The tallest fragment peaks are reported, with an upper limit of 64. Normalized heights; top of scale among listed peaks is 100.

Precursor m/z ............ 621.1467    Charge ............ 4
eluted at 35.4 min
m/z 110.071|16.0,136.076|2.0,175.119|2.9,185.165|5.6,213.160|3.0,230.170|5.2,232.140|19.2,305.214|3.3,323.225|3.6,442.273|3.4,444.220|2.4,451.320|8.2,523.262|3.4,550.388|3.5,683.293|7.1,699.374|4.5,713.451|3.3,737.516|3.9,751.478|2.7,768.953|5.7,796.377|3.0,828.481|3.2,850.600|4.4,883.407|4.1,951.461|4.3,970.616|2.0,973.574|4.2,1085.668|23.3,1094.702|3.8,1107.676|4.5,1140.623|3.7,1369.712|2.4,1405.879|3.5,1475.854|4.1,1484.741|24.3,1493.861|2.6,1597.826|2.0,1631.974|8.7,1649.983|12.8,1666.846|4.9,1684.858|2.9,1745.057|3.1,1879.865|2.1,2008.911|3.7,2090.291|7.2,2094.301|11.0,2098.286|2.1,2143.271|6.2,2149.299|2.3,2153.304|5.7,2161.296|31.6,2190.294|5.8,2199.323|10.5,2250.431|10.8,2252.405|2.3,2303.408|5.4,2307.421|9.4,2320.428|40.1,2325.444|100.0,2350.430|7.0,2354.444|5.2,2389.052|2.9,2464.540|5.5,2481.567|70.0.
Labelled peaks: 175.119 = y1; 232.140 = y2; 305.214 = tag ion; 444.220 = y4; 737.516 = b1; 850.600 = b2; 973.574 = y6; 1405.879 = y7; 1631.974 = y9; 1745.057 = y10; 2250.431 = b9; 2481.567 = prec
Assignment: [TMTpro]-K[TMTpro]LPEK[TMTpro]PK[TMTpro]PN[Deamidated]GR (probable, 85%); or another sequence or form (unlikely, 15%)
Modifications: a TMTpro tag on the N-terminus, a TMTpro tag on K1, a TMTpro tag on K5, a TMTpro tag on K7 and deamidation on N9; Molecular formula: C88[13C]28H197N21[15N]8O28; Monoisotopic mass: 2480.5585 Da; Error: -0.3 ppm; Intensity explained: 23%; Bonds covered: 7 of 10; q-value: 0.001; Protein's organism: Rattus norvegicus; Order not fixed by the main ion series: P3-E4, P6-K7, P8-N9

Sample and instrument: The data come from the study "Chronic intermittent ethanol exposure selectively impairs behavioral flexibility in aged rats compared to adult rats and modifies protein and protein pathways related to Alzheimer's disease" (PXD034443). Sample from Rattus norvegicus. The peptides come from proteins digested with trypsin. Note that the instrument was Q Exactive HF.